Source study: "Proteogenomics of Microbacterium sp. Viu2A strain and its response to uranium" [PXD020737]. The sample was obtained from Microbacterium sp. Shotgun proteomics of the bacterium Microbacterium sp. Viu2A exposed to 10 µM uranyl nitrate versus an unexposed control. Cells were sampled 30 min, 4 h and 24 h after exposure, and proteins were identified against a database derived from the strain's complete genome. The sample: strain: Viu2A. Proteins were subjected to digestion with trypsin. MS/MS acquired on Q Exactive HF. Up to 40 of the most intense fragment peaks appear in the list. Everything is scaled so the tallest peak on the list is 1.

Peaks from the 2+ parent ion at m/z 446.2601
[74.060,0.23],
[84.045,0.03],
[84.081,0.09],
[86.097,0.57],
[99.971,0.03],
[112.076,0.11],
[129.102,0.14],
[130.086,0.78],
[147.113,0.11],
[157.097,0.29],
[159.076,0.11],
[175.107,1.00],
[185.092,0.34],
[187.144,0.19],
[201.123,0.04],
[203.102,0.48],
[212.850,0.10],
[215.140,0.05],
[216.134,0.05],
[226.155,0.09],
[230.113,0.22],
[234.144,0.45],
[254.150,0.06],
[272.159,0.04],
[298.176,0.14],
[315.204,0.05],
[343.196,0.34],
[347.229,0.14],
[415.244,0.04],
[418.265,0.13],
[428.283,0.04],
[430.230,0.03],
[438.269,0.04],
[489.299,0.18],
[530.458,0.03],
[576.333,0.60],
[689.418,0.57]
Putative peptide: TTLSAAISK
Reliability: confident, 99%
PTMs: none | Molecular formula: C38H70N10O14 | Calculated mass: 890.5073 Da | Error: -1.8 ppm | Intensity explained: 89% | Bond coverage: 7 of 8 | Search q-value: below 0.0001 | Protein match: Elongation factor Tu (tuf, A0ACD4B3X4) | Order not shown by the fragments: none
Interpreted peaks: 74.060 a1+ | 84.081 imm. K-NH3 | 86.097 imm. L/I | 129.102 y1-H2O+ | 130.086 y1-NH3+ | 147.113 y1+ | 159.076 internal SA | 175.107 a2+ | 185.092 b2-H2O+ | 187.144 internal TL-CO | 201.123 y4-NH3++ | 203.102 b2+ | 215.140 internal TL | 216.134 y2-H2O+ | 230.113 internal SAA | 234.144 y2+ | 254.150 internal LSA-H2O | 272.159 internal LSA | 298.176 b3-H2O+ | 343.196 internal LSAA | 347.229 y3+ | 418.265 y4+ | 489.299 y5+ | 576.333 y6+ | 689.418 y7+